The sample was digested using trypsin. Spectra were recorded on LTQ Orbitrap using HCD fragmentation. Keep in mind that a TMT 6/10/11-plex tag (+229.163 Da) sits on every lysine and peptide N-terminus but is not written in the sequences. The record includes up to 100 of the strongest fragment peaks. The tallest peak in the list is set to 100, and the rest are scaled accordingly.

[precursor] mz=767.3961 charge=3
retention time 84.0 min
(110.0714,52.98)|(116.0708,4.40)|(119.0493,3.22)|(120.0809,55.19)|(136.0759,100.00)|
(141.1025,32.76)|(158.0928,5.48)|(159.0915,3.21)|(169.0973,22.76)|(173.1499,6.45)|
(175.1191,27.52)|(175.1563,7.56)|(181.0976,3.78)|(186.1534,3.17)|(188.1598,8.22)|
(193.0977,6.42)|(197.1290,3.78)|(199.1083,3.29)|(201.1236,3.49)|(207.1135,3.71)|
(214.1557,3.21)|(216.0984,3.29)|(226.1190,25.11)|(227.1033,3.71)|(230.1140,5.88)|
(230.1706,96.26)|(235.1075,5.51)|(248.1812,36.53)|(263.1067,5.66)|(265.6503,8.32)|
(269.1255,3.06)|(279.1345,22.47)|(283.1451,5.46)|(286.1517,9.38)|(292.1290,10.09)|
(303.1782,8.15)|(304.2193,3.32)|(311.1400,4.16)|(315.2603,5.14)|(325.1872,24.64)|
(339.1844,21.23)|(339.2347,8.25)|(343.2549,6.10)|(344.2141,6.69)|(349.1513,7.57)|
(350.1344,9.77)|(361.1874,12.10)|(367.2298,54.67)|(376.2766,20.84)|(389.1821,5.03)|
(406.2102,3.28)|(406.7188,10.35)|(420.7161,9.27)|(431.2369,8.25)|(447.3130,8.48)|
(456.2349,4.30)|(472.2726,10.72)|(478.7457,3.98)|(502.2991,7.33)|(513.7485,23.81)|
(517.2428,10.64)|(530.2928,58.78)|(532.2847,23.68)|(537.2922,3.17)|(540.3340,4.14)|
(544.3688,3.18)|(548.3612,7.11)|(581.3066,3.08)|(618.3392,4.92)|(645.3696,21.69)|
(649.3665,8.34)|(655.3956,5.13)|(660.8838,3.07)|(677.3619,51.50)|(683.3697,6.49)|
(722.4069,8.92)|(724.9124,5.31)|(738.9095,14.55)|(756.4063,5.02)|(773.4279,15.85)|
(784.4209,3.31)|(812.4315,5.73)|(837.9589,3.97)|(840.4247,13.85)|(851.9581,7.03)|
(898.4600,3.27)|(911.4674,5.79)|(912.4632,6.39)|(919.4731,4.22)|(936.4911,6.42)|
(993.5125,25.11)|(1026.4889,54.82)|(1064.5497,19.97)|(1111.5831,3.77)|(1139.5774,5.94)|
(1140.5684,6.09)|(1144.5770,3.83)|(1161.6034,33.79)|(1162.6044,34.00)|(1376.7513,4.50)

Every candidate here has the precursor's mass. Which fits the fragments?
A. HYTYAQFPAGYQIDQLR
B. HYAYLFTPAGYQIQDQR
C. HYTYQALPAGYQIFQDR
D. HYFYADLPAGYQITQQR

D
Count the b and y ions that match: 7 for A, 5 for B, 8 for C and 23 for D.

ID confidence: 0.99
Identified fragments:
- immonium H, 110.0714
- immonium F, 120.0809
- immonium Y, 136.0759
- int. PA-CO, 141.1025
- y1-NH3, 158.0928
- int. PA, 169.0973
- y1, 175.1191
- int. YA-CO, 207.1135
- int. PAG, 226.1190
- int. TQ, 230.1140
- intact tag, 230.1706
- int. YA, 235.1075
- b2²⁺, 265.6503
- int. YF-CO, 283.1451
- y2-NH3, 286.1517
- int. YQ, 292.1290
- y2, 303.1782
- int. YF, 311.1400
- b3²⁺, 339.1844
- a1, 339.2347
- int. GYQ, 349.1513
- int. YAD, 350.1344
- b1, 367.2298
- int. PAGY, 389.1821
- b4²⁺, 420.7161
- y3, 431.2369
- b5²⁺, 456.2349
- a2, 502.2991
- b6²⁺, 513.7485
- int. PAGYQ, 517.2428
- b2, 530.2928
- y4, 532.2847
- y10²⁺, 581.3066
- y5, 645.3696
- a3, 649.3665
- b3, 677.3619
- y6-NH3, 756.4063
- y6, 773.4279
- a4, 812.4315
- b4, 840.4247
- b5, 911.4674
- b5 iso1, 912.4632
- y7-NH3, 919.4731
- y7, 936.4911
- y8, 993.5125
- b6, 1026.4889
- y9, 1064.5497
- a7, 1111.5831
- b7, 1139.5774
- y10-NH3, 1144.5770
- y10, 1161.6034
- y10 iso1, 1162.6044